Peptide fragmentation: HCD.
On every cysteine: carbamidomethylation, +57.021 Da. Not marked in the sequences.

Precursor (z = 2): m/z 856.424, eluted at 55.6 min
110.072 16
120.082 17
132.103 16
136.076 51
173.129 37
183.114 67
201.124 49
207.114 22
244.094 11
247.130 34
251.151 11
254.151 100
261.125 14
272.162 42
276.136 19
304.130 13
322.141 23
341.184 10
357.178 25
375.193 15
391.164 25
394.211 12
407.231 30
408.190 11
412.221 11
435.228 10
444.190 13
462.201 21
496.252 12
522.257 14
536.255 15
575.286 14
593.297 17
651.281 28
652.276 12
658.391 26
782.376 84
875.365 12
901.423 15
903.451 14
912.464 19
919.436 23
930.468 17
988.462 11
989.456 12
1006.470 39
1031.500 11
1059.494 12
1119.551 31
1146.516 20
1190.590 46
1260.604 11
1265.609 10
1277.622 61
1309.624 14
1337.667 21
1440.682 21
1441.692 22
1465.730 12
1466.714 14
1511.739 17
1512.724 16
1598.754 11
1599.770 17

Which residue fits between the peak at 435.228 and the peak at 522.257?
Subtraction gives 87.029, which matches the residue mass of serine (S) (87.032).

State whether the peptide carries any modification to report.
The answer is no.

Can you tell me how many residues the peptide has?
Residue count: 15.

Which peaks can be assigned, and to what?
- y1, 132.103
- y2, 247.130
- y3, 375.193
- y6, 782.376
- y7, 919.436
- y8, 1006.470
- y9, 1119.551
- y11, 1277.622
- y12, 1440.682
- y13, 1511.739
- y14, 1598.754
- b2, 201.124
- b3, 272.162
- b4, 435.228
- b5, 522.257
- b6, 593.297
- b9, 930.468
- b11, 1190.590
- b12, 1337.667
- b13, 1465.730
- y3-H2O, 357.178
- y7-H2O, 901.423
- y8-H2O, 988.462
- y11-NH3, 1260.604
- b2-H2O, 183.114
- b3-H2O, 254.151
- b6-H2O, 575.286
- b9-H2O, 912.464
- a2, 173.129
- a4, 407.231
- int(QD), 244.094
- int(PY), 261.125
- int(FQ), 276.136
- int(SAY-H2O), 304.130
- int(SAY), 322.141
- int(FQD), 391.164
- int(PYFQ), 536.255
- int(PYFQD), 651.281
- Imm-H, 110.072
- Imm-F, 120.082
- Imm-Y, 136.076
- y12 13C, 1441.692
- y14 13C, 1599.770

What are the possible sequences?
ISAYSALSHPYFQDL (99%)

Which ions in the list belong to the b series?
b2, b3, b4, b5, b6, b9, b11, b12 and b13.

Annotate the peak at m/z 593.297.
The m/z 593.297 peak is b6, meaning the first 6 residues (ISAYSA), charge 1+.